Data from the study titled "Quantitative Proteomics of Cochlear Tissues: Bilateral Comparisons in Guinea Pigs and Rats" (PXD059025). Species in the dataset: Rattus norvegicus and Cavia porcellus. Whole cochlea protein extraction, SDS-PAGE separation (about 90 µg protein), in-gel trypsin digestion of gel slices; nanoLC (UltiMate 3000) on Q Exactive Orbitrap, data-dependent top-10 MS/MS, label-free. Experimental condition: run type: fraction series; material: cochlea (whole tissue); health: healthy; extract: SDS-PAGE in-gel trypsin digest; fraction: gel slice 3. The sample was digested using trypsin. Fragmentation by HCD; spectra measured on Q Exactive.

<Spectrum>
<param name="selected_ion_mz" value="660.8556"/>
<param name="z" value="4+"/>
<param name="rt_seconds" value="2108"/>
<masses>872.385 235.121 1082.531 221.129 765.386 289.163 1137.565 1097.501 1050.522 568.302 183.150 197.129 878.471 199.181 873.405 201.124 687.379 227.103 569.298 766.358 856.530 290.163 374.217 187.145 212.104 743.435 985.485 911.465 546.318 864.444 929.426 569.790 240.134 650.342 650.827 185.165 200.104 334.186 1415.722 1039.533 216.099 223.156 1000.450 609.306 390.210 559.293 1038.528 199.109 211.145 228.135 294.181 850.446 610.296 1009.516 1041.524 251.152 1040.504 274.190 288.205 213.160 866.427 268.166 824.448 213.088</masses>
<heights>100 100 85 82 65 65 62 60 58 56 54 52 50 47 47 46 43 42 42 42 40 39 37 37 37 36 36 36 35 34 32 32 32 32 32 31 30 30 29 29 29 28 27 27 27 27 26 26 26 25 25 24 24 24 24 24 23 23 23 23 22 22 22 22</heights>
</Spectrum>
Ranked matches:
  HGITEAVGLPHIPVHPIGYYDAQR	90%
Calculated monoisotopic mass: 2639.3609 Da
Explained intensity: 24%
Cleavages seen: 9 of 23
Protein: glutamate carboxypeptidase II (FOLH1, A0A286XLX4)
Protein positions: 282-305
Neutral mass: 2639.393 Da
Residues whose order the peaks leave open: H1-A6, V7-G8, P10-I12, P13-V14, G18-D21, A22-R24
Fragment ions: 374.217: y3; 872.385: y7; 985.485: y8; 1082.531: y9; 610.296: y10++; 1415.722: y12; 609.306: b6; 765.386: b8; 878.471: b9; 650.827: y11-H2O++; 290.163: b3-H2O; 228.135: int AVG; 268.166: int GLP; 334.186: int PVH